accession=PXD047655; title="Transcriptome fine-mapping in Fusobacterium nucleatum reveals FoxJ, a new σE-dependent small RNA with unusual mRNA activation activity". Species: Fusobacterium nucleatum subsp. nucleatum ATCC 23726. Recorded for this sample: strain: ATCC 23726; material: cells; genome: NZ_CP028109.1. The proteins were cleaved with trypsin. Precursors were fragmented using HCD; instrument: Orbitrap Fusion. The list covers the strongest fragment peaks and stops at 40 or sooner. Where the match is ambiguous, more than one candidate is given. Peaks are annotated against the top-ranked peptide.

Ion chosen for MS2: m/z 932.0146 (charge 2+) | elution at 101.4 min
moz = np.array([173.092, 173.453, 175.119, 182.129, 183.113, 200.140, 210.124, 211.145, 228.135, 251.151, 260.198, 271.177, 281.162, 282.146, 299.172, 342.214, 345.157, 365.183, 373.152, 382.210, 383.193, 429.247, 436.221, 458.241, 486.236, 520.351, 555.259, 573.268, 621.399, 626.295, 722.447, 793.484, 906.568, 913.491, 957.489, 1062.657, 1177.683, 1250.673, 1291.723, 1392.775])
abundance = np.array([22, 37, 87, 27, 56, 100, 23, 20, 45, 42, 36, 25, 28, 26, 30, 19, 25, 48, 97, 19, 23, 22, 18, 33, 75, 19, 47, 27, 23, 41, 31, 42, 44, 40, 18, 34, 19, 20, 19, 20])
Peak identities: 200.140 [a2], 228.135 [b2], 906.568 [y8], 793.484 [y7], 260.198 [y2], 1062.657 [y10], 722.447 [y6], 299.172 [b3], 281.162 [b3-H2O], 282.146 [b3-NH3], 271.177 [a3], 210.124 [b2-H2O], 383.193 [b4-NH3], 621.399 [y5], 173.092 [internal-AT], 1392.775 [y13], 1291.723 [y12], 520.351 [y4], 382.210 [b4-H2O], 1177.683 [y11]
Call: QVATATNDGVIATTFILK, probability 99%
Mods: none | Formula: C83H139N21O27 | Calculated mass: 1862.0149 Da | Bonds covered: 12 of 17 | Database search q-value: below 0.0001 | From protein: Pyridine nucleotide-disulfide oxidoreductase (trxB2, D5RD10) | Protein's organism: Fusobacterium nucleatum